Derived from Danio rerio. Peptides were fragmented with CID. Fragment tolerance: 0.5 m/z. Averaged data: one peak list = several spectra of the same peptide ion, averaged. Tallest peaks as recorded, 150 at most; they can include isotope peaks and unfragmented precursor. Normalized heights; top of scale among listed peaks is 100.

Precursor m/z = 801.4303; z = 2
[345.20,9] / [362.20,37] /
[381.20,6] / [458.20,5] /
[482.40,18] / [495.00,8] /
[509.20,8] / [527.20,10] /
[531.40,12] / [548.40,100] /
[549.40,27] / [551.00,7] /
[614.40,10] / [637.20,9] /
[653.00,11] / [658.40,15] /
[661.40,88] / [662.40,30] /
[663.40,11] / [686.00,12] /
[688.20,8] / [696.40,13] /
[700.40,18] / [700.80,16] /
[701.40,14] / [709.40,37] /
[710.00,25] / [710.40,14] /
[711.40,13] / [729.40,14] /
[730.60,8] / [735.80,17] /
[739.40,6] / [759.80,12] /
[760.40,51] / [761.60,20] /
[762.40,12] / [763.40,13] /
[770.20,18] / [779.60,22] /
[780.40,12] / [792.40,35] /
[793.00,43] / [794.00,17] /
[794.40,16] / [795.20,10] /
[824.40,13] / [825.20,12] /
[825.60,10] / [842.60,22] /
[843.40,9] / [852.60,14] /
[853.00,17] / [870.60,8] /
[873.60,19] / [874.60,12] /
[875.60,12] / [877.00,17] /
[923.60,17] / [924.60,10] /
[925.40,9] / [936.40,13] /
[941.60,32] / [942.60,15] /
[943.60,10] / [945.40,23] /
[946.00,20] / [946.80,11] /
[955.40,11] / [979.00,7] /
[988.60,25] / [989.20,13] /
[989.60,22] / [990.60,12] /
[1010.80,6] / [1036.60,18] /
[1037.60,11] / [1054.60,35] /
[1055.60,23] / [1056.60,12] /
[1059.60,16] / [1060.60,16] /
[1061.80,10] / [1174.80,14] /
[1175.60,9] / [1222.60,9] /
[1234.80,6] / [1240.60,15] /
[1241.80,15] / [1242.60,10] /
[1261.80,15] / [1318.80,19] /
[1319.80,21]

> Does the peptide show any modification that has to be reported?
No, none to report.

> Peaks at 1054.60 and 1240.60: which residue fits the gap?
The difference is 186.00, which corresponds to tryptophan (W), residue mass 186.08.

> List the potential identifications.
1. IAVGSDADIVIWNTK [0.99]

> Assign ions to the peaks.
345.20: y3-NH3, 362.20: y3, 495.00: y8 2+, 548.40: y4, 549.40: y4 iso1, 614.40: b7, 661.40: y5, 662.40: y5 iso1, 709.40: y13 2+, 729.40: b8, 730.60: b8 iso1, 760.40: y6, 761.60: y6 iso1, 792.40: parent-H2O 2+, 824.40: b9-H2O, 842.60: b9, 843.40: b9 iso1, 873.60: y7, 874.60: y7 iso1, 923.60: b10-H2O, 924.60: b10-H2O iso1, 941.60: b10, 942.60: b10 iso1, 988.60: y8, 1036.60: b11-H2O, 1037.60: b11-H2O iso1, 1054.60: b11, 1055.60: b11 iso1, 1059.60: y9, 1174.80: y10, 1240.60: b12, 1261.80: y11, 1318.80: y12